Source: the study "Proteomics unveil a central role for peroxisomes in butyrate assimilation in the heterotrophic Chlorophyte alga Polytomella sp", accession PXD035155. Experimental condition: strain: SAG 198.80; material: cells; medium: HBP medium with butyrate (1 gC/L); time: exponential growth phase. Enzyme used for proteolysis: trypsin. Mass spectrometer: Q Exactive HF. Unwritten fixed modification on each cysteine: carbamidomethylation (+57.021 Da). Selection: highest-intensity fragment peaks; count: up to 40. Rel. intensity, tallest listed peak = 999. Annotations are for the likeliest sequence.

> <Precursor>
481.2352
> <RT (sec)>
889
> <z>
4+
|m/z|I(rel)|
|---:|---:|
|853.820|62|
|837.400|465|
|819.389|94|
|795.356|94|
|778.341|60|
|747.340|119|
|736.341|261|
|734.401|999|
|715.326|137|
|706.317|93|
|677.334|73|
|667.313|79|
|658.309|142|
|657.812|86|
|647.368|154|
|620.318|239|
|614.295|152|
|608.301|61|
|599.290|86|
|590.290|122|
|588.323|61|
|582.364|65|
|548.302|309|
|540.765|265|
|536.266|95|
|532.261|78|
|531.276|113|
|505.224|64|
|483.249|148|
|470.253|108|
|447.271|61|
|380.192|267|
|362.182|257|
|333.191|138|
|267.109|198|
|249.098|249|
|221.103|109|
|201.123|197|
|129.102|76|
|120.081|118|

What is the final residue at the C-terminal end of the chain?
Lysine, symbol K.

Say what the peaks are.
F immonium = 120.081, y1-H2O = 129.102, b2-H2O = 249.098, b2 = 267.109, y2 = 333.191, b3-H2O = 362.182, b3 = 380.192, y3 = 470.253, y7 2+ = 483.249, y8 2+ = 540.765, b5-H2O = 590.290, y4 = 599.290, b5 = 608.301, y9 2+ = 614.295, y10 2+ = 657.812, y11-H2O 2+ = 706.317, y11 2+ = 715.326, y5 = 736.341, y6-H2O = 819.389, y6 = 837.400

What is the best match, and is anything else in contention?
1) EHLIDSFDKTHEHWK 99%

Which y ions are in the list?
y2, y3, y4, y5, y6, y7, y8, y9, y10 and y11.

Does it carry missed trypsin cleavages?
1 in total, after K9.